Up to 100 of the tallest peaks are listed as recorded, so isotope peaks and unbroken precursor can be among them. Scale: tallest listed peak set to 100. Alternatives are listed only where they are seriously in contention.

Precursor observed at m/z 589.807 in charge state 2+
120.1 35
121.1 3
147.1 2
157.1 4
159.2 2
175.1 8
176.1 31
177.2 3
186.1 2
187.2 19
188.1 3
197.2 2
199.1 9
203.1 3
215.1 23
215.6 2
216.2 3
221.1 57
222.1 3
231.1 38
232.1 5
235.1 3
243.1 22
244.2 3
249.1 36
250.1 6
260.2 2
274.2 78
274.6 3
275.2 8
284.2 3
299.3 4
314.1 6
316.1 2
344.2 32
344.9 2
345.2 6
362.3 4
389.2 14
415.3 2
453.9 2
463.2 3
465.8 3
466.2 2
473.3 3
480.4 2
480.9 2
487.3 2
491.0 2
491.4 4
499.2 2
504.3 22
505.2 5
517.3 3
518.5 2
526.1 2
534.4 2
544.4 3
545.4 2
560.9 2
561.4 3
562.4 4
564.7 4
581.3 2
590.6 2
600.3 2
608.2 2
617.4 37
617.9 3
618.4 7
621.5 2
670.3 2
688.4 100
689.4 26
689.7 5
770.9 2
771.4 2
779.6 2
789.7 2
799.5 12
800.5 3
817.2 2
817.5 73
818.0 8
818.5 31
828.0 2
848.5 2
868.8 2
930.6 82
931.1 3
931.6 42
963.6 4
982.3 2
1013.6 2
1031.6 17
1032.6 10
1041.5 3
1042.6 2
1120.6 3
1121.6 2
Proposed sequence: FTLEAIDDVR
How sure: almost certain
Monoisotopic mass: 1177.5979 Da
Backbone bonds with an ion: 9 of 9
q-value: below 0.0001
Protein match: DNA primase DnaG (dnaG, A9A2F9)
Residues whose order the peaks leave open: none
Labelled peaks:
m/z 175.1: y1
m/z 274.2: y2
m/z 389.2: y3
m/z 504.3: y4
m/z 617.4: y5
m/z 688.4: y6
m/z 817.5: y7
m/z 930.6: y8
m/z 465.8: y8 2+
m/z 1031.6: y9
m/z 249.1: b2
m/z 362.3: b3
m/z 491.4: b4
m/z 562.4: b5
m/z 157.1: y1-H2O
m/z 600.3: y5-NH3
m/z 670.3: y6-H2O
m/z 799.5: y7-H2O
m/z 231.1: b2-H2O
m/z 344.2: b3-H2O
m/z 473.3: b4-H2O
m/z 544.4: b5-H2O
m/z 221.1: a2
m/z 463.2: a4
m/z 505.2: y4 isotope
m/z 689.4: y6 isotope
m/z 1032.6: y9 isotope

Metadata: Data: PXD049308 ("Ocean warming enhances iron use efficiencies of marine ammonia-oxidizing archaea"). The specimen is from Nitrosopumilus maritimus SCM1. The sample: strain: SCM1; material: whole cells; medium: trace metal clean medium with 1 mM ammonia. Protease used: trypsin. Spectra from Orbitrap Fusion. Low-resolution MS/MS; allow 0.5 m/z on fragment masses.